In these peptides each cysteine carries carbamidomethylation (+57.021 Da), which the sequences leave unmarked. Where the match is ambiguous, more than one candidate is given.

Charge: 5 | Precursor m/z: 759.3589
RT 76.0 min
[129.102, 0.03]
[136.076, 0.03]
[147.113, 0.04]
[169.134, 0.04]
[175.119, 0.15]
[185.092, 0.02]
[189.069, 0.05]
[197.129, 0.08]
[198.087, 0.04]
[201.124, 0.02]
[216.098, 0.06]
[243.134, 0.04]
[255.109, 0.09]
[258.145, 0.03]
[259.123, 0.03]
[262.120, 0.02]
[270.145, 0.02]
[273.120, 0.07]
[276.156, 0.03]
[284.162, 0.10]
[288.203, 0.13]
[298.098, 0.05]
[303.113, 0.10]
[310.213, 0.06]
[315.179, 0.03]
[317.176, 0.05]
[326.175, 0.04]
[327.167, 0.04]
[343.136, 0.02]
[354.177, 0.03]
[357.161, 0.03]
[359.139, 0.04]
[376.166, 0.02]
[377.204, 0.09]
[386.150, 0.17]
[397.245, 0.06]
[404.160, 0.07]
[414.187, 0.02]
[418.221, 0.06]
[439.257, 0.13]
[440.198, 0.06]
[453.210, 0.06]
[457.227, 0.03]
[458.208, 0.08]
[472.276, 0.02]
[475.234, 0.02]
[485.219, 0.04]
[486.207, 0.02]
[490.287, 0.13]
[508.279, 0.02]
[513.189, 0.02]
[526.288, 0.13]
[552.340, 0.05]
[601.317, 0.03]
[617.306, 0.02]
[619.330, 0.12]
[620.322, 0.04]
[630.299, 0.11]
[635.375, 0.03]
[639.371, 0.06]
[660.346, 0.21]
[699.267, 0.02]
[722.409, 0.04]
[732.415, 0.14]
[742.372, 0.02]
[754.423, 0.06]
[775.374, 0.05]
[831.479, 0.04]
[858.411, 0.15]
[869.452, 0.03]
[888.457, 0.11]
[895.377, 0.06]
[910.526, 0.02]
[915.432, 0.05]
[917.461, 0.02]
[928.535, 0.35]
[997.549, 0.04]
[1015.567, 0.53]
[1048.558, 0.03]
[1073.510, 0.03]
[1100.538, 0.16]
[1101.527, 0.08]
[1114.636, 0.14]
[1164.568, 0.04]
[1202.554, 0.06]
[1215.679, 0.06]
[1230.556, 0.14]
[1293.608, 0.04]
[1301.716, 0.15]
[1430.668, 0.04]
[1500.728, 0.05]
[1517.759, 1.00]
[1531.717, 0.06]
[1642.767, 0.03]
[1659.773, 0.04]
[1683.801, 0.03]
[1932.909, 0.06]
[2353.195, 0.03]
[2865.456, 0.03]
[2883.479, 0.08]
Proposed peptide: HCQSWM(ox)PPM(ox)PRPPLISSVQTHELRPTEDYDR
P(correct): 90%
Molecular formula: C163H250N48O51S3; Calculated monoisotopic mass: 3791.7607 Da; Precursor error: -0.7 ppm; Matched intensity: 12%; Neutral mass: 3791.758 Da; Residues whose order the peaks leave open: H1-C2, Q3-S4, M6-M9, P10-R11, P12-I15, S16-V18, L23-R24, P25-D28, Y29-D30
What each peak is:
  175.119 y1+
  2883.479 y25-CH4SO+
  273.120 y2-NH3+
  453.210 y3+
  1531.717 y12+
  895.377 y7+
  1932.909 y16+
  298.098 b2+
  1164.568 y9+
  1430.668 y11+
  1293.608 y10+
  1659.773 y13+
  136.076 imm(Y)
  869.452 y22+++
  1683.801 b14-CH4SO+
  2353.195 y20+
  513.189 b4+
  699.267 b5+
Probably mixed in: MGNTVSPVIELTEK (2+), giving y1+ 147.113, b2+ 189.069, y2+ 276.156, b3+ 303.113, y3+ 377.204, b4+ 404.160, y4+ 490.287, y5+ 619.330, y6+ 732.415, y7+ 831.479, y8+ 928.535, y9+ 1015.567, y10+ 1114.636, y11+ 1215.679

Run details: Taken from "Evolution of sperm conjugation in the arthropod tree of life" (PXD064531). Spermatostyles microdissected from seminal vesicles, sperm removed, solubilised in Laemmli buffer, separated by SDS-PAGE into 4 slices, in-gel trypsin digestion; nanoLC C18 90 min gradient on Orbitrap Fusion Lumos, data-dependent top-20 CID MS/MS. Sample conditions: organism: Cuerna striata; material: spermatostyles (pooled from several males); extract: SDS-PAGE gel slice, in-gel tryptic digest; fraction: gel slice 4. Enzyme used for proteolysis: trypsin. Acquisition was done on Orbitrap Fusion Lumos.